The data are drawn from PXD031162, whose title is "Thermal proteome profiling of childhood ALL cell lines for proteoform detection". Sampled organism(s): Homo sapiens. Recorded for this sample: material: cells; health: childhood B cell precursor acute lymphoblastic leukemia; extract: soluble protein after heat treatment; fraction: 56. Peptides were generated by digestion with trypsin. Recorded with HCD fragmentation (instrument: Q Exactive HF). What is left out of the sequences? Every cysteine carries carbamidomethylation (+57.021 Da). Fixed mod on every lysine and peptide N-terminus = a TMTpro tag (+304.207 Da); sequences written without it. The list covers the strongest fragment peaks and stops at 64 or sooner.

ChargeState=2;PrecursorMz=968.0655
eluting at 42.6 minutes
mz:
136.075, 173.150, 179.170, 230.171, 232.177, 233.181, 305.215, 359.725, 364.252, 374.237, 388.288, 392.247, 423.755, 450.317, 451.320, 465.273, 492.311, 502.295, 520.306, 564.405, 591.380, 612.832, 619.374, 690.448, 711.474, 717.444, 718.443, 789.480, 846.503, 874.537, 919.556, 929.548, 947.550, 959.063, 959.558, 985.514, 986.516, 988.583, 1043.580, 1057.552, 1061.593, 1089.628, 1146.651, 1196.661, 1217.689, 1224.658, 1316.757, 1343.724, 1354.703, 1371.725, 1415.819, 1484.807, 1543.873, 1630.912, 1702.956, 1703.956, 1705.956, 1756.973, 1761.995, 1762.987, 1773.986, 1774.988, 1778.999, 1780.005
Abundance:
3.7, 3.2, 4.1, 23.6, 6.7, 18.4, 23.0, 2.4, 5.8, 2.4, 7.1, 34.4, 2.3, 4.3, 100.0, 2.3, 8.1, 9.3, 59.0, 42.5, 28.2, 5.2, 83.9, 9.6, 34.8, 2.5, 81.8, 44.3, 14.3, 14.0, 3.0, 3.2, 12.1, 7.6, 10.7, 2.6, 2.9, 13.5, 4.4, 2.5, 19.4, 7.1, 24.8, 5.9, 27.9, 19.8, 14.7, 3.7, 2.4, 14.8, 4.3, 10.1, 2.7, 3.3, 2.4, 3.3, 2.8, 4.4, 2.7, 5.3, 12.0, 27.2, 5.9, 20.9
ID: SQVVAGTNYFIK (confident, 99%)
PTMs: only the fixed ones | Theoretical neutral mass: 1934.1122 Da | Intensity explained: 82% | Backbone bonds with an ion: 11 of 11 | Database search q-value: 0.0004 | Source protein: Cystatin-B (CSTB, P04080) | Protein positions: 45-56 | Protein's organism: Homo sapiens | Order not fixed by the main ion series: none
Peaks accounted for:
451.320  y1
564.405  y2
711.474  y3
874.537  y4
988.583  y5
1089.628  y6
1146.651  y7
1217.689  y8
1316.757  y9
1415.819  y10
1543.873  y11
392.247  b1
520.306  b2
619.374  b3
718.443  b4
789.480  b5
846.503  b6
947.550  b7
1061.593  b8
1224.658  b9
1371.725  b10
1484.807  b11
502.295  b2-H2O
929.548  b7-H2O
1043.580  b8-H2O
1354.703  b10-NH3
364.252  a1
492.311  a2
591.380  a3
690.448  a4
919.556  a7
1196.661  a9
1343.724  a10
959.063  p-H2O^2
959.558  p-NH3^2
136.075  Imm-Y
305.215  cleaved tag